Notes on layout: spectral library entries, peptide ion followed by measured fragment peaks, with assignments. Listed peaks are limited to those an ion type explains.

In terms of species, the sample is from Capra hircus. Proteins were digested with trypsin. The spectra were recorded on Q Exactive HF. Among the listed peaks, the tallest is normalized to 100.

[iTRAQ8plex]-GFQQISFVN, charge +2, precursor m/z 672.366
101.071	39	Q immonium
133.061	72	y1
201.124	5	int IS
207.113	22	int SF-CO
215.104	9	y2-NH3
232.130	16	y2
235.107	11	int SF
257.125	5	int QQ
276.135	8	int FQ
305.209	12	whole tag
362.230	60	b1
481.300	27	a2
509.299	70	b2
609.364	18	a3
637.358	75	b3
737.419	21	a4
765.415	100	b4
878.499	17	b5
947.516	48	b6-H2O
965.536	9	b6
Assignment confidence: 0.99